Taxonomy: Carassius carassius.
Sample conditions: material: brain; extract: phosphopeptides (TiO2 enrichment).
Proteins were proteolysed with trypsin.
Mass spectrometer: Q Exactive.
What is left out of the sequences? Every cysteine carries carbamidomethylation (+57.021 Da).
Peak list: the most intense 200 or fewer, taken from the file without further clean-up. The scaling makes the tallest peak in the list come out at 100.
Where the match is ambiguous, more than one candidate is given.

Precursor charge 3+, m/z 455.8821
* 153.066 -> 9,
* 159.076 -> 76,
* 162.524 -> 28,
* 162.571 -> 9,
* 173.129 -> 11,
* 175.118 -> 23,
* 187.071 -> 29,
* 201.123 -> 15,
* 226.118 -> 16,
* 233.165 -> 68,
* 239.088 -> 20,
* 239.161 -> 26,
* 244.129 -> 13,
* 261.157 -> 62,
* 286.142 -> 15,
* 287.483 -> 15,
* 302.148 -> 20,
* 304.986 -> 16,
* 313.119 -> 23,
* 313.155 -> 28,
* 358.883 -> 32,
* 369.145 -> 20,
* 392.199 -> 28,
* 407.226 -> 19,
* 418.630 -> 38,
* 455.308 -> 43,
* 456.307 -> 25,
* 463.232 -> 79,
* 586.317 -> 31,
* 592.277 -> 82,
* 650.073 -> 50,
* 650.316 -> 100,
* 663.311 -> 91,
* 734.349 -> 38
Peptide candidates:
- DAVTSSAAAEAMNK (almost certain)
Modified residues: none
Calculated monoisotopic mass: 1364.6242 Da
Backbone bonds with an ion: 8 of 13
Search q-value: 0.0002
Fragment annotation: 159.076 a2+, 173.129 int VT-CO, 187.071 b2+, 201.123 int VT, 244.129 y2-NH3+, 261.157 y2+, 286.142 b3+, 392.199 y3+, 463.232 y4+, 592.277 y5+, 663.311 y6+, 734.349 y7+